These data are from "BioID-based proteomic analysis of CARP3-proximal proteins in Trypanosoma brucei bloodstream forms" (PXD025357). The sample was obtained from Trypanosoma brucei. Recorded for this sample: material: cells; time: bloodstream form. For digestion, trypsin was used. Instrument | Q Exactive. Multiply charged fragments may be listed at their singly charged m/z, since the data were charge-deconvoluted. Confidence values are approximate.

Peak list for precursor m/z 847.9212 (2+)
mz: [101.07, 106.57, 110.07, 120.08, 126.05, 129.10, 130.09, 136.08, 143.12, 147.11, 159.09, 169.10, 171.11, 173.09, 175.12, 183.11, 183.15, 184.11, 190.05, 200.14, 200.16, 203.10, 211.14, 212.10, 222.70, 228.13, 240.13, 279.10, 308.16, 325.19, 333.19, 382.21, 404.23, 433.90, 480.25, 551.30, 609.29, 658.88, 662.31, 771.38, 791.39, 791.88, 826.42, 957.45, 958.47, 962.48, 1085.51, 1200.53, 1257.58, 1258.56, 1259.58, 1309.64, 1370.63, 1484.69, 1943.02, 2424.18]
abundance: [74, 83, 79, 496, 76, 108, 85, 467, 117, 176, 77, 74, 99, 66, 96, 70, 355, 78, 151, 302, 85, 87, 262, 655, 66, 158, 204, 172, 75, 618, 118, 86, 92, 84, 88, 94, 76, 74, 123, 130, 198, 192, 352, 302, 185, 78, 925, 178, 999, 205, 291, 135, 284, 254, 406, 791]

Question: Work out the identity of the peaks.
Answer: immonium Q at 101.07, immonium F at 120.08, internal LG-28 at 143.12, internal LG at 171.11, internal AT at 173.09, y1 at 175.12, a2 at 183.15, internal PN-28 at 184.11, internal NL-28 at 200.14, b2 at 211.14, internal PN at 212.10, internal NL at 228.13, b3-17 at 308.16, b3 at 325.19, internal PNLG at 382.21, y4 at 480.25, y5 at 551.30, y7 at 826.42, y8 at 957.45, y10 at 1085.51, y11 at 1200.53, y12 at 1257.58, y13 at 1370.63, y14 at 1484.69

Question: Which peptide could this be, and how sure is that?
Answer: LPNLGDGAMFQATFGR (prob. 99%)

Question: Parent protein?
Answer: Translation initiation factor beta propellor-like domain-containing protein (Tb05.6E7.90, Q57UC1), residues 234 to 249.

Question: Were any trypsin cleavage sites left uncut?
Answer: It has none.

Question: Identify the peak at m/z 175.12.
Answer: The signal at m/z 175.12 is annotated y1: the last residue (R), charge 1+.